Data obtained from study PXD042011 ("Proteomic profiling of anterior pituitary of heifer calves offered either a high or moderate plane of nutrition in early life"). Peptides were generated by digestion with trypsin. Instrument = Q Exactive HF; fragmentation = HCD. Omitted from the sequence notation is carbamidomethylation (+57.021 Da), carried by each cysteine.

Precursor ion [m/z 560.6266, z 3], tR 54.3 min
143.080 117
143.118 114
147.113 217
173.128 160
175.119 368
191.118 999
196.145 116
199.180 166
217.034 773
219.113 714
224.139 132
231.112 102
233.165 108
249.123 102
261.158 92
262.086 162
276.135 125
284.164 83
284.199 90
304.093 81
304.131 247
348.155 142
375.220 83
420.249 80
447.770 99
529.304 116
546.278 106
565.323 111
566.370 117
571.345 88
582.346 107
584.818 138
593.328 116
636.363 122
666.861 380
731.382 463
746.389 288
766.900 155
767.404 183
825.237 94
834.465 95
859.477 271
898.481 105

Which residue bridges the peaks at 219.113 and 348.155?
Subtraction gives 129.042, which matches the residue mass of glutamate (E) (129.043).

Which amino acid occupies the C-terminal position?
Arginine (R).

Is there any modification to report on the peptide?
The answer is no.

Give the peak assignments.
175.119 is y1; 191.118 is a2; 219.113 is b2; 276.135 is FQ internal; 348.155 is b3; 447.770 is y8²⁺; 565.323 is y5-NH3; 582.346 is y5; 584.818 is y10-NH3²⁺; 593.328 is y10²⁺; 636.363 is y6-NH3; 666.861 is y11²⁺; 731.382 is y12²⁺; 766.900 is y13²⁺; 767.404 is y13²⁺ M+1

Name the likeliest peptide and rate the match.
FAEFQYLQAGPPRR [0.99]

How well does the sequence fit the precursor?
Calculated m/z 560.6266 implies an error of 0.0 ppm.

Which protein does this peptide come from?
Cell cycle and apoptosis regulator 2 (CCAR2, A0AAA9T525), residues 405 to 418.